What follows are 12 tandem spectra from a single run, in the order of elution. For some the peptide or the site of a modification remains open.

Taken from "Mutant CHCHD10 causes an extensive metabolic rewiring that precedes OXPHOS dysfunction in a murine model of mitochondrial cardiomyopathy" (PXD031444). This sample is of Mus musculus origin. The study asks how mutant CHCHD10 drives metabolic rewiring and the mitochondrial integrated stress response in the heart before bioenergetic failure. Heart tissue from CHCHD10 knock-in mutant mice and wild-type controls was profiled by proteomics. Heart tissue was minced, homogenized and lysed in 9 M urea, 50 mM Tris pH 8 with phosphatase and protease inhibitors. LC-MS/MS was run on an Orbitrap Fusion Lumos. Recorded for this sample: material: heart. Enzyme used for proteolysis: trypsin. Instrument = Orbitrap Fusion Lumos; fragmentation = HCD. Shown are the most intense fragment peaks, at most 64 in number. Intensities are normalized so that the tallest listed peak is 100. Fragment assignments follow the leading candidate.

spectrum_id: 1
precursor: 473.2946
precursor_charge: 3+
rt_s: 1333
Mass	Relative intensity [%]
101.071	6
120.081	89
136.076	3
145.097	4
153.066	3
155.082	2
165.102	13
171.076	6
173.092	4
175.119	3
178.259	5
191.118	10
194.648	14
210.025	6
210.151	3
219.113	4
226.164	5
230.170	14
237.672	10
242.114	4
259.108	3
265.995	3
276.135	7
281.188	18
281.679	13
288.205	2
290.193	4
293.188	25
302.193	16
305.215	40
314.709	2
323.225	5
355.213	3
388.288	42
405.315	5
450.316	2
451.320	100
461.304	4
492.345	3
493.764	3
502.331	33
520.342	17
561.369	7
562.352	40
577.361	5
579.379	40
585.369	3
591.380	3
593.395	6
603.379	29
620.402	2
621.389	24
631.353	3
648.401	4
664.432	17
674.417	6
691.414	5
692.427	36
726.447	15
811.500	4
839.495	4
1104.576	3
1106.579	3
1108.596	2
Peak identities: 451.320 y1+ +K(+304.21), 226.164 y1++, 579.379 y2+ +Q, 290.193 y2++, 726.447 y3+ +F, 520.342 b2+ +K(+304.21)S, 621.389 b3+ +T, 692.427 b4+ +A, 839.495 b5+ +F, 561.369 y2-H2O+, 562.352 y2-NH3+, 281.679 y2-NH3++, 355.213 y3-NH3++, 502.331 b2-H2O+, 603.379 b3-H2O+, 302.193 b3-H2O++, 674.417 b4-H2O+, 405.315 a1+, 492.345 a2+, 593.395 a3+, 664.432 a4+, 811.500 a5+, 145.097 internal TA-CO, 155.082 internal TA-H2O, 173.092 internal TA, 191.118 internal AF-CO, 219.113 internal AF, 276.135 internal FQ, 101.071 Q immonium, 120.081 F immonium, 305.215 cleaved tag
Possible sequences:
1) K(+304.21)STAFQK(+304.21), likely
Observed mass: 1416.862 Da

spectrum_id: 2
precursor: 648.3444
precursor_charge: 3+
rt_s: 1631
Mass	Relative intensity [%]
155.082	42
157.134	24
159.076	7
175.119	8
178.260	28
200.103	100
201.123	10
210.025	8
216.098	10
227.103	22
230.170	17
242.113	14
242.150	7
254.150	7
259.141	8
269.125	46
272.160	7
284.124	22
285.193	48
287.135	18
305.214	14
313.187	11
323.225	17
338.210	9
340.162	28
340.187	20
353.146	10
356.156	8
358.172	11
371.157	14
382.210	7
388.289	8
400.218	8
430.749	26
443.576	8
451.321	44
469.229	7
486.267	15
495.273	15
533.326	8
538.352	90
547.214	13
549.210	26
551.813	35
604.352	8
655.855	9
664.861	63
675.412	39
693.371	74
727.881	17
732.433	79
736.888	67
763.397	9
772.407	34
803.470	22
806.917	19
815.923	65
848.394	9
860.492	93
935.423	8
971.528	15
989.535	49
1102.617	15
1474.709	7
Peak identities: 451.321 y1+ +K(+304.21), 538.352 y2+ +S, 675.412 y3+ +H, 338.210 y3++, 732.433 y4+ +G, 803.470 y5+ +A, 860.492 y6+ +G, 430.749 y6++, 989.535 y7+ +E, 495.273 y7++, 1102.617 y8+ +L, 551.813 y8++, 664.861 y10++ +PE, 693.371 y11++ +G, 736.888 y12++ +S, 772.407 y13++ +A, 815.923 y14++ +S, 200.103 b3+ +AGA, 313.187 b4+ +I, 400.218 b5+ +S, 971.528 y7-H2O+, 486.267 y7-H2O++, 655.855 y10-H2O++, 727.881 y12-H2O++, 763.397 y13-H2O++, 806.917 y14-H2O++, 382.210 b5-H2O+, 285.193 a4+, 155.082 internal GP, 159.076 internal SA, 201.123 internal IS, 216.098 internal ASG, 227.103 internal PE, 242.113 internal SGP, 242.150 internal GAI, 254.150 internal AIS-H2O, 272.160 internal AIS, 284.124 internal GPE, 340.187 internal PEL, 371.157 internal SGPE, 469.229 internal PELE, 305.214 cleaved tag
Possible sequences:
1) AGAISASGPELEGAGHSK(+304.21), confident
Calculated monoisotopic mass: 1942.0081 Da | Mass error: +1.7 ppm | Share of listed intensity explained: 80% | From protein: AHNAK nucleoprotein (Ahnak, E9Q616) | Observed mass: 1942.011 Da

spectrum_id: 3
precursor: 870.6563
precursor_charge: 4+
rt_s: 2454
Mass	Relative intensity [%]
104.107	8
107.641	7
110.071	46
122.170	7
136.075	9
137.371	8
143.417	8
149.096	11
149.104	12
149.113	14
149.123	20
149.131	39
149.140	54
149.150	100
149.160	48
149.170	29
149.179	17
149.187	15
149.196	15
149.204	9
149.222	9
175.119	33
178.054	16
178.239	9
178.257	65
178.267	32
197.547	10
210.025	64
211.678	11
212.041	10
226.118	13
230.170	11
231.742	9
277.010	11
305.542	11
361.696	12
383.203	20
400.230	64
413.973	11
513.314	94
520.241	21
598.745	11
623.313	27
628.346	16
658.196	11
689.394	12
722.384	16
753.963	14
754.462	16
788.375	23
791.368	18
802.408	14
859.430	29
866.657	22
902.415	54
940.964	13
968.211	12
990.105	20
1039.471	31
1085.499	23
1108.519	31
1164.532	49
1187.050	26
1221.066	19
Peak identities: 175.119 y1+ +R, 400.230 y3+ +PQ, 513.314 y4+ +I, 628.346 y5+ +D, 788.375 y6+ +C(+57.02), 902.415 y7+ +N, 1039.471 y8+ +H, 520.241 y8++, 791.368 y19+++, 623.313 b3+ +(+304.21)-GTC(+57.02), 722.384 b4+ +V, 1108.519 b8+, 802.408 b12++, 859.430 b13++ +N, 940.964 b14++ +Y, 1085.499 b16++ +C(+57.02)E, 1164.532 b18++ +TG, 1221.066 b19++ +L, 383.203 y3-NH3+, 226.118 internal PQ, 110.071 H immonium, 136.075 Y immonium
Possible sequences:
1) (+304.21)-GTC(+57.02)VAAEDQ(+0.98)RPINYC(+57.02)ETGLHNC(+57.02)DIPQR, likely
2) (+304.21)-GTC(+57.02)VAAEDQRPIN(+0.98)YC(+57.02)ETGLHNC(+57.02)DIPQR, unlikely
Positional isomers that this scan does not fully resolve.
From protein: Nidogen-1 (Nid1, P10493) | Observed mass: 3478.596 Da

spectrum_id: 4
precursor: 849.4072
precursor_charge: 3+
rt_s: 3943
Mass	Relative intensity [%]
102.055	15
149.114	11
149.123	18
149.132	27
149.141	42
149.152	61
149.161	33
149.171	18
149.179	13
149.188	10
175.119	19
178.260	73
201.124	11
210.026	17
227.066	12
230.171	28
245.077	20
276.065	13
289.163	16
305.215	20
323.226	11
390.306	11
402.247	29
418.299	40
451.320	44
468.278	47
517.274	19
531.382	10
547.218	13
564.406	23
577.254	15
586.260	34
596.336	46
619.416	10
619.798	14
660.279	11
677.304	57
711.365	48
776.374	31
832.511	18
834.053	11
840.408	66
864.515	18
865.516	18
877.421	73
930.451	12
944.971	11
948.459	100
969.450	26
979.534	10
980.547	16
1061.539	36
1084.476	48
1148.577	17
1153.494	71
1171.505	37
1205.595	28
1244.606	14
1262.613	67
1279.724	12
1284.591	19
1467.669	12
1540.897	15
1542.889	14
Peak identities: 175.119 y1+ +R, 289.163 y2+ +N, 402.247 y3+ +I, 517.274 y4+ +D, 677.304 y5+ +C(+57.02), 776.374 y6+ +V, 877.421 y7+ +T, 948.459 y8+ +A, 1061.539 y9+ +L, 1148.577 y10+ +S, 1205.595 y11+ +G, 1262.613 y12+ +G, 468.278 b1+ +(+304.21)-Y, 596.336 b2+ +Q, 711.365 b3+ +N(+0.98), 840.408 b4+ +E, 969.450 b5+ +E, 1084.476 b6+ +D, 1171.505 b7+ +S, 1284.591 b8+ +L, 660.279 y5-NH3+, 930.451 y8-H2O+, 1244.606 y12-H2O+, 1153.494 b7-H2O+, 1467.669 b11-H2O+, 201.124 internal SL, 227.066 internal N(+0.98)E-H2O, 245.077 internal N(+0.98)E, 276.065 internal C(+57.02)D, 102.055 E immonium, 305.215 cleaved tag
Possible sequences:
1) (+304.21)-YQN(+0.98)EEDSLGGSLATVC(+57.02)DINR, confident
Calculated monoisotopic mass: 2545.1927 Da | Mass error: +2.8 ppm | Share of listed intensity explained: 59% | From protein: 2-methoxy-6-polyprenyl-1,4-benzoquinol methylase, mitochondrial (Coq5, Q9CXI0) | Observed mass: 2545.200 Da

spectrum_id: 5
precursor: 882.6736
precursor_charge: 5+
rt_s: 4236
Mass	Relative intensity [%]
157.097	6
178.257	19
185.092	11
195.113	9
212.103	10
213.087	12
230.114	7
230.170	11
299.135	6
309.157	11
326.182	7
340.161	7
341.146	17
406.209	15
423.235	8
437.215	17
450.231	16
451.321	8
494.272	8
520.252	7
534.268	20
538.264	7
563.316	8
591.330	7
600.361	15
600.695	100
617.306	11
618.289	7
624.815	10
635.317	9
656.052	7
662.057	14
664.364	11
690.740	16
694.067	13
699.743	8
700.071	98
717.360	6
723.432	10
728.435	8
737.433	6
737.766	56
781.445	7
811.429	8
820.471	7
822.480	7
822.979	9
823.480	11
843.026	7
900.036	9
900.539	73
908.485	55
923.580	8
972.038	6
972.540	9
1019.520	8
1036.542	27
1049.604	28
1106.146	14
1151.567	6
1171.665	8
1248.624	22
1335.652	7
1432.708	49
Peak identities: 450.231 y4+, 563.316 y5+ +L, 664.364 y6+ +T, 811.429 y7+ +F, 908.485 y8+ +P, 1036.542 y9+ +Q, 1151.567 y10+ +D, 1248.624 y11+ +P, 624.815 y11++, 1335.652 y12+ +S, 1432.708 y13+ +P, 923.580 b3+ +(+304.21)-AK(+304.21)D, 843.026 b7++, 900.539 b8++ +D, 600.695 b8+++, 662.057 b10+++ +PS, 1049.604 b11++ +N, 700.071 b11+++, 1106.146 b12++ +L, 737.766 b12+++, 1171.665 b13++ +M, 781.445 b13+++, 1019.520 y9-NH3+, 157.097 internal PS-CO, 185.092 internal PS, 195.113 internal PP, 212.103 internal PN, 213.087 internal DP, 230.114 internal QT, 299.135 internal PSN, 309.157 internal PPN, 340.161 internal PNQ, 341.146 internal PDQ, 406.209 internal PPPN, 437.215 internal PPNQ, 534.268 internal PPPNQ, 538.264 internal PPNQT, 635.317 internal PPPNQT
Possible sequences:
1) (+304.21)-AK(+304.21)DK(+304.21)ESLDPSNLMPPPNQTPSPDQPFTLSTSR via the M+1 peak, probable
Calculated monoisotopic mass: 4407.3202 Da | Share of listed intensity explained: 77% | From protein: Holocytochrome c-type synthase (Hccs, P53702) | Observed mass: 4408.332 Da (M+1 peak)

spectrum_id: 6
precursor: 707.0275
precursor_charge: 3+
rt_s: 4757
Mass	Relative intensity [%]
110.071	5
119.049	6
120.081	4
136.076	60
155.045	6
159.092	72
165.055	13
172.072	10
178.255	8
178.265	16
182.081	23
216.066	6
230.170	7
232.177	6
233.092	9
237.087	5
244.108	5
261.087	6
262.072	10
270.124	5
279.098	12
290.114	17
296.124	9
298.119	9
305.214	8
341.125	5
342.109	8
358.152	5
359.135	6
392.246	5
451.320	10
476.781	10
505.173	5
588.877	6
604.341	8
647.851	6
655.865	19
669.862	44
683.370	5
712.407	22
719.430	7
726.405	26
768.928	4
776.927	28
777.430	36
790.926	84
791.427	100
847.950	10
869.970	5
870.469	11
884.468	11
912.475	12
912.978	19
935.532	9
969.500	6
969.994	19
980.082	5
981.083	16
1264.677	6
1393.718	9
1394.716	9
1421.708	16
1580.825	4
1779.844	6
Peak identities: 182.081 y1+ +Y, 296.124 y2+ +N, 392.246 b1+ +(+304.21)-S, 683.370 b3+ +YQ, 476.781 b5++ +LR, 604.341 b8++ +PGT, 669.862 b9++ +M, 726.405 b10++ +I, 790.926 b11++ +E, 912.475 b13++ +WG, 969.500 b14++ +N, 279.098 y2-NH3+, 935.532 b5-NH3+, 172.072 internal GN, 244.108 internal WG, 358.152 internal WGN, 136.076 Y immonium, 159.092 W immonium, 305.214 cleaved tag, 791.427 b11++ isotope, 912.978 b13++ isotope
Possible sequences:
1) (+304.21)-SYQLRPGTMIEWGNY, confident
Calculated monoisotopic mass: 2118.0529 Da | Mass error: +3.7 ppm | Share of listed intensity explained: 56% | From protein: Protein NipSnap homolog 2 (Nipsnap2, O55126) | Observed mass: 2118.061 Da

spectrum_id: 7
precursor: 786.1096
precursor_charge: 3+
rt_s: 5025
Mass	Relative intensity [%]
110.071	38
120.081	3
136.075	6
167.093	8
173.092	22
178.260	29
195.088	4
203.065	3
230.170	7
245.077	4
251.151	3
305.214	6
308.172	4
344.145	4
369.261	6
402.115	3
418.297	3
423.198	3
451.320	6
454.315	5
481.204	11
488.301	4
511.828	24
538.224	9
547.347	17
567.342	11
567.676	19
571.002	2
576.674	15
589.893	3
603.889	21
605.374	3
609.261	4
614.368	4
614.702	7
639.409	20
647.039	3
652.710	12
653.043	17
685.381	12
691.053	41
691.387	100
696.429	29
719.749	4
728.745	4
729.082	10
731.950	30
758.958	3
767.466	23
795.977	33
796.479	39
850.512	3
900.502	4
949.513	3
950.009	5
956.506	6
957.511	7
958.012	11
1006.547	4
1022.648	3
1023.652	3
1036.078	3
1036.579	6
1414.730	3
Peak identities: 173.092 y2+ +PG, 369.261 b1++ +(+304.21)-K(+304.21), 454.315 b3++ +VA, 1022.648 b4+ +D, 511.828 b4++, 547.347 b5++ +A, 603.889 b6++ +L, 639.409 b7++ +A, 696.429 b8++ +N, 731.950 b9++ +A, 767.466 b10++ +A, 795.977 b11++ +G, 1036.078 b15++, 758.958 b10-NH3++, 308.172 internal GHL, 344.145 internal LDD, 423.198 internal GHLD, 481.204 internal HLDD, 110.071 H immonium, 305.214 cleaved tag, 796.479 b11++ isotope, 1023.652 b4+ isotope, 1036.579 b15++ isotope
Possible sequences:
1) (+304.21)-K(+304.21)VADALANAAGHLDDLPG, confident
Calculated monoisotopic mass: 2355.3044 Da | Mass error: +1.1 ppm | Share of listed intensity explained: 46% | Observed mass: 2355.307 Da

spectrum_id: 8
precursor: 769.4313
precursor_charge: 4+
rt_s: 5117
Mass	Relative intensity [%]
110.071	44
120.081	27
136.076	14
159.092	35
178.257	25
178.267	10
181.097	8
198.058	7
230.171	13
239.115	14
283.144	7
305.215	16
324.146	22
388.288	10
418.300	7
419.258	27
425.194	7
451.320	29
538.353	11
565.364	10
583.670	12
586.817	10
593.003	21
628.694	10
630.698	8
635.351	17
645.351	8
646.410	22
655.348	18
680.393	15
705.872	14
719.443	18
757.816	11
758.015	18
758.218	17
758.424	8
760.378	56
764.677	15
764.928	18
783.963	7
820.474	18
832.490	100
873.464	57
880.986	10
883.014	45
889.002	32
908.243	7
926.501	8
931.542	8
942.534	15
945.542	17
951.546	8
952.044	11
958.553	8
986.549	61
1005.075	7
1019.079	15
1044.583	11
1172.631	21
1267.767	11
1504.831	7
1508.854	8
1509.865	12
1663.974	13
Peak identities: 635.351 y5+, 1267.767 y8+ +SIK(+304.21), 719.443 y10++ +GI, 783.963 y11++ +E, 1663.974 y12+ +P, 832.490 y12++, 883.014 y13++ +T, 951.546 y14++ +H, 1044.583 y15++ +W, 419.258 b1+ +(+304.21)-N, 645.351 b3+ +PE, 760.378 b4+ +D, 873.464 b5+ +L, 986.549 b6+ +I, 1172.631 b7+ +W, 655.348 b8++ +H, 705.872 b9++ +T, 942.534 y14-H2O++, 958.553 a6+, 764.677 parent-H2O++++, 764.928 parent-NH3++++, 239.115 internal HT, 324.146 internal WH, 425.194 internal WHT, 110.071 H immonium, 136.076 Y immonium, 159.092 W immonium, 305.215 cleaved tag, 952.044 y14++ isotope
Possible sequences:
1) (+304.21)-NPEDLIWHTPEGISIK(+304.21)PLYSR via the M+1 peak, confident
Calculated monoisotopic mass: 3072.6894 Da | Share of listed intensity explained: 60% | From protein: Methylmalonyl-CoA mutase, mitochondrial (Mmut, P16332) | Observed mass: 3073.696 Da (M+1 peak)

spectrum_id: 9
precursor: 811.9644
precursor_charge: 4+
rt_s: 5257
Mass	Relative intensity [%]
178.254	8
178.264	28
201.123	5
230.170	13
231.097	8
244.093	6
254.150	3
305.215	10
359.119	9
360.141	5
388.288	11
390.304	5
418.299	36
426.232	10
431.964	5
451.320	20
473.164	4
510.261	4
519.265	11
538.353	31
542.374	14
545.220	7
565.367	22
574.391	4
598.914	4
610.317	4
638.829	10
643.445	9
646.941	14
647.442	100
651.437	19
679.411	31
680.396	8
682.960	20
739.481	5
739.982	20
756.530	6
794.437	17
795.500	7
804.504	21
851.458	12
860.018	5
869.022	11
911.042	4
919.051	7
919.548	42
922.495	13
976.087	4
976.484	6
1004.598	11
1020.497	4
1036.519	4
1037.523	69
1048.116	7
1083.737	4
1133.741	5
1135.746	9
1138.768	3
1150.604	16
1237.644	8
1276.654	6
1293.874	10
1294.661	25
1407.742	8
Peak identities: 451.320 y1+ +K(+304.21), 538.353 y2+ +S, 651.437 y3+ +L, 1083.737 y4+ +K(+304.21), 542.374 y4++, 598.914 y5++ +L, 1293.874 y6+ +P, 647.442 y6++, 431.964 y6+++, 682.960 y7++ +A, 739.982 y8++ +N, 804.504 y9++ +E, 869.022 y10++ +E, 919.548 y11++ +T, 976.087 y12++ +I, 1004.598 y13++ +G, 1048.116 y14++ +S, 418.299 b1+ +(+304.21)-I, 565.367 b2+ +F, 679.411 b3+ +N, 794.437 b4+ +N(+0.98), 851.458 b5+ +G, 922.495 b6+ +A, 1037.523 b7+ +D, 1150.604 b8+ +L, 1237.644 b9+ +S, 1294.661 b10+ +G, 1407.742 b11+ +I, 795.500 y9-H2O++, 860.018 y10-H2O++, 911.042 y11-NH3++, 1020.497 b7-NH3+, 1276.654 b10-H2O+, 390.304 a1+, 201.123 internal LS, 231.097 internal TE, 244.093 internal EN, 359.119 internal N(+0.98)GAD, 360.141 internal TEE, 643.445 internal PLK(+304.21), 756.530 internal PLK(+304.21)L, 305.215 cleaved tag
Possible sequences:
1) (+304.21)-IFNN(+0.98)GADLSGITEENAPLK(+304.21)LSK(+304.21), probable
2) (+304.21)-IFN(+0.98)NGADLSGITEENAPLK(+304.21)LSK(+304.21), unlikely
Positional isomers that this scan does not fully resolve.
Calculated monoisotopic mass: 3243.8172 Da | Mass error: +3.5 ppm | Share of listed intensity explained: 79% | Observed mass: 3243.828 Da

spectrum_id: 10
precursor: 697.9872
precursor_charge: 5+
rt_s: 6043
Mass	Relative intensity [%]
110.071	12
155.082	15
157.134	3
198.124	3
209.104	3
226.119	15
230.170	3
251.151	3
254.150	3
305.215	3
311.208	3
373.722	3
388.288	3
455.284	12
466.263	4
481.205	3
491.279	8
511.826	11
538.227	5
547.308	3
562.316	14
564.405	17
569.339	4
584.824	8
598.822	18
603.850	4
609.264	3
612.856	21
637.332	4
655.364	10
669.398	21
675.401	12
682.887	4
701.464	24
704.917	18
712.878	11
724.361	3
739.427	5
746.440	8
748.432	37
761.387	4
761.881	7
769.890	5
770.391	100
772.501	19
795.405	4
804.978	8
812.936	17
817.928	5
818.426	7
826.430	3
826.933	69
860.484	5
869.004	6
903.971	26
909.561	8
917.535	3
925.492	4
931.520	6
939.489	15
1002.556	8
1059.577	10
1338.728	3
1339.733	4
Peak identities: no ion series assigned
Possible sequences: no confident match
Observed mass: 3484.900 Da

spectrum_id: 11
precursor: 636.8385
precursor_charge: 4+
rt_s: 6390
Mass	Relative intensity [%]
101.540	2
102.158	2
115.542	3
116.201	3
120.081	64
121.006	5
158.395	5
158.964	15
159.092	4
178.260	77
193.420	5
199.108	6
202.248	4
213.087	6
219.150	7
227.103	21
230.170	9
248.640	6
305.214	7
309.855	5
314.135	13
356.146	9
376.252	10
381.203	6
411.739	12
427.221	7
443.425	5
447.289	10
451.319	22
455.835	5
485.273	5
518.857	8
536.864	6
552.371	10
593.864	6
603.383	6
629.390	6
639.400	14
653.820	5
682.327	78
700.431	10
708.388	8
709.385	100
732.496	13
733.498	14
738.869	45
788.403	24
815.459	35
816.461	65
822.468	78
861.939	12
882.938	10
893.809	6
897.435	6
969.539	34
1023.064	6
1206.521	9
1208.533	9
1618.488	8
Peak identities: 451.319 y1+ +K(+304.21), 552.371 y2+ +T, 639.400 y3+ +S, 485.273 y6++ +GC(+57.02)I, 653.820 y9++ +AE(+21.98)D, 682.327 y10++ +G, 738.869 y11++ +L, 788.403 y12++ +V, 861.939 y13++ +F, 376.252 b1+ +(+304.21)-A, 447.289 b2+ +A, 709.385 b4+ +FD, 822.468 b5+ +I, 969.539 b6+ +F, 120.081 F immonium, 305.214 cleaved tag
Possible sequences:
1) (+304.21)-AAFDIFVLGAEDGC(+57.02)ISTK(+304.21) + a sodium ion in place of a proton (+21.982 Da) (site open), probable
From protein: Troponin C, slow skeletal and cardiac muscles (Tnnc1, P19123) | Observed mass: 2543.325 Da

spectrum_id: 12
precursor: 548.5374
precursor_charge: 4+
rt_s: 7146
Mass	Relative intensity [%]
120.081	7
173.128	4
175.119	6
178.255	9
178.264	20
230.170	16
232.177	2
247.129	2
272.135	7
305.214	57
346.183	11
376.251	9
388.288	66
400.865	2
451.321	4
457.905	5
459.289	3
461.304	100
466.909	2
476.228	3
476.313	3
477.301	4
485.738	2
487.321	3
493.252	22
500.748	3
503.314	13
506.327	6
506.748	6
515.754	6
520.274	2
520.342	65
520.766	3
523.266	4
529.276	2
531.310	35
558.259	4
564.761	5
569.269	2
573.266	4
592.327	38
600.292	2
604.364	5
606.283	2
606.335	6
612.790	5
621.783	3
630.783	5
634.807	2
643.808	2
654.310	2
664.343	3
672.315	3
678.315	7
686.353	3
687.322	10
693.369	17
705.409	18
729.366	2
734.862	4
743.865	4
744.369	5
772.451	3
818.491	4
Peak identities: 175.119 y1+ +R, 346.183 y3+ +GN, 493.252 y4+ +F, 247.129 y4++, 606.335 y5+ +L, 693.369 y6+ +S, 573.266 y10++, 630.783 y11++ +D, 687.322 y12++ +L, 743.865 y13++ +L, 376.251 b1+ +(+304.21)-A, 477.301 b2+ +T, 592.327 b3+ +D, 705.409 b4+ +L, 818.491 b5+ +L, 272.135 y2-NH3+, 476.228 y4-NH3+, 678.315 y12-H2O++, 734.862 y13-H2O++, 459.289 b2-H2O+, 120.081 F immonium, 305.214 cleaved tag, 744.369 y13++ isotope
Possible sequences:
1) (+304.21)-ATDLLLDDSLVSLFGNR, carrying a calcium ion in place of two protons (+37.947 Da) at an undetermined site, probable
From protein: Peroxiredoxin-5, mitochondrial (Prdx5, P99029) | Observed mass: 2190.120 Da